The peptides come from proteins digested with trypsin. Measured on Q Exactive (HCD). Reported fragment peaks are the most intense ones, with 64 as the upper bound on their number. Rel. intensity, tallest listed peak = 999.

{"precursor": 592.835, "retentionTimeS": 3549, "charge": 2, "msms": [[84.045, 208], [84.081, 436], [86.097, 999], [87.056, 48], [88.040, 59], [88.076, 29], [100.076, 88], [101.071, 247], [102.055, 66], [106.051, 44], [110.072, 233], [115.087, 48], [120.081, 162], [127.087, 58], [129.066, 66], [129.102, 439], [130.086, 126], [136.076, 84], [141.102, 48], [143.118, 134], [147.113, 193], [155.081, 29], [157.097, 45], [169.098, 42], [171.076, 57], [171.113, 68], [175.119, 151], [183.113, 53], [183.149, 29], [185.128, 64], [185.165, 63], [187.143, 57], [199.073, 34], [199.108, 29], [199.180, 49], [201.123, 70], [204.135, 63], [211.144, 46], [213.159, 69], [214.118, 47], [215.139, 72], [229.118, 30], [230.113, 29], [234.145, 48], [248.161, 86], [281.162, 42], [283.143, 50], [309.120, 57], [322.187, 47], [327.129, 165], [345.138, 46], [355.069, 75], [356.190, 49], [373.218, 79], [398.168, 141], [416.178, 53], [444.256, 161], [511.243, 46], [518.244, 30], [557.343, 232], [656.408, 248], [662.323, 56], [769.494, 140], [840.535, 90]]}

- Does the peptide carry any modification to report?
  Nope.

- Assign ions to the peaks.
  175.119 y1; 373.218 y3; 444.256 y4; 557.343 y5; 656.408 y6; 769.494 y7; 840.535 y8; 345.138 b3; 416.178 b4; 356.190 y3-NH3; 199.073 b2-H2O; 327.129 b3-H2O; 398.168 b4-H2O; 511.243 b5-H2O; 102.055 a1; 84.045 imm(E-H2O); 86.097 imm(L/I); 101.071 imm(Q)

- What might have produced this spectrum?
  ESQALVLAPTR
Confidence: 99%
Other possibilities: none

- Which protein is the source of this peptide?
  RNA helicase (EIF4A2, H0ZJM5), residues 101 to 111.

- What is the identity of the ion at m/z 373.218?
  m/z 373.218 represents y3, namely the last 3 residues (PTR), charge 1+.

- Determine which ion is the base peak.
  At m/z 86.097: imm(L/I), corresponding to the immonium ion of leucine or isoleucine.